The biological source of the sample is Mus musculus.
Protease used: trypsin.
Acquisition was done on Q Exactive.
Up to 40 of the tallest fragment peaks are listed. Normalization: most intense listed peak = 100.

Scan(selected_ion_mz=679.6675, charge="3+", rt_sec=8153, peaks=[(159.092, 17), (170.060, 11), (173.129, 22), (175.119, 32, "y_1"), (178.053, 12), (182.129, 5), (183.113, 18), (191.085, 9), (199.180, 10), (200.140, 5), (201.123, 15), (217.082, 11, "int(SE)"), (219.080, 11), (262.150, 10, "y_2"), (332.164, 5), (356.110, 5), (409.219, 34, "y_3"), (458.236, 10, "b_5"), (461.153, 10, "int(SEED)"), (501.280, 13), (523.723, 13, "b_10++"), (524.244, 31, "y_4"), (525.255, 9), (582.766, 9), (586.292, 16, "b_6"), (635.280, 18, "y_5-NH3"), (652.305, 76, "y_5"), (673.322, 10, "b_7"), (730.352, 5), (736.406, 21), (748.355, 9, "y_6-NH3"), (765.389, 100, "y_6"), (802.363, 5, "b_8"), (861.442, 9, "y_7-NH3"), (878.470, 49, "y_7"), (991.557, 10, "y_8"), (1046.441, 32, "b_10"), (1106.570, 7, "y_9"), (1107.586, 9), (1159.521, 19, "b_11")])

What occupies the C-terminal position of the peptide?
R, arginine.

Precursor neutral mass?
2035.981 Da, where the mass equals 3 times (m/z − 1.00728).

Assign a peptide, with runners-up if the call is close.
GGSKQQSEEDLLLQDFSR
Probability correct: 99%

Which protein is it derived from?
Translocon-associated protein subunit gamma (Ssr3, Q9DCF9), residues 5 to 22.